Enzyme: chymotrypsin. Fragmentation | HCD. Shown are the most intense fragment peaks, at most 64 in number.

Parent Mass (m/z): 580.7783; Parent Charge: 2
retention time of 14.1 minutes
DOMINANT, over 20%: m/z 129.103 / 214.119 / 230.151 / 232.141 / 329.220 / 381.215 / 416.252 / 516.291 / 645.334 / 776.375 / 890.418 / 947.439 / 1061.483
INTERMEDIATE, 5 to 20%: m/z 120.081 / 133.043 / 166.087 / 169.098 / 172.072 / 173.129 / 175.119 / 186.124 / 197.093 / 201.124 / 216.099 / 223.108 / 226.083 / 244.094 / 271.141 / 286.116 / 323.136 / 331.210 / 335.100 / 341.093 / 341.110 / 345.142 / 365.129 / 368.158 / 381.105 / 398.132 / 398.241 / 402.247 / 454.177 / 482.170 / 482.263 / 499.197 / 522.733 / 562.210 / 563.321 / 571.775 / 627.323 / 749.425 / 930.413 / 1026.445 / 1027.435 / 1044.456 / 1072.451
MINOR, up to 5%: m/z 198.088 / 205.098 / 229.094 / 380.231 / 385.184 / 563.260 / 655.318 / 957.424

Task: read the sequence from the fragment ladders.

The precursor sits at m/z 580.7783 with charge 2+, so the neutral mass is 1159.542 Da.

Series: y; read from: C-terminus; start: water plus a proton (19.018):
y1 175.119: +156.101 = R
y2 232.141: +57.022 = G
y3 331.210: +99.069 = V
y4 402.247: +71.037 = A
y5 516.291: +114.044 = N
y6 645.334: +129.043 = E
y7 776.375: +131.041 = M
y8 890.418: +114.043 = N
y9 947.439: +57.021 = G
y10 1061.483: +114.044 = N
End of the y ladder to MH+: 99.07 = V

With a proton (1.007) as the starting point, the b ladder from the N-terminus reads:
b2 214.119: +213.112 = a gap consistent with G + R, or N + V
b3 271.141: +57.022 = G
b4 385.184: +114.043 = N

Peptide matched to the spectrum: VNGNMENAVGR, computed mass 1159.540 Da.

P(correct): 0.99
Assignments: 175.119 [y1]; 232.141 [y2]; 331.210 [y3]; 402.247 [y4]; 516.291 [y5]; 645.334 [y6]; 776.375 [y7]; 890.418 [y8]; 947.439 [y9]; 1061.483 [y10]; 214.119 [b2]; 271.141 [b3]; 385.184 [b4]; 627.323 [y6-18]; 930.413 [y9-17]; 1044.456 [y10-17]; 522.733 [y10-17^2]; 197.093 [b2-17]; 368.158 [b4-17]; 499.197 [b5-17]; 186.124 [a2]; 571.775 [precursor-18^2]; 172.072 [int(NG)]; 216.099 [int(EN-28)]; 226.083 [int(EN-18)]; 244.094 [int(EN)]; 286.116 [int(NGN)]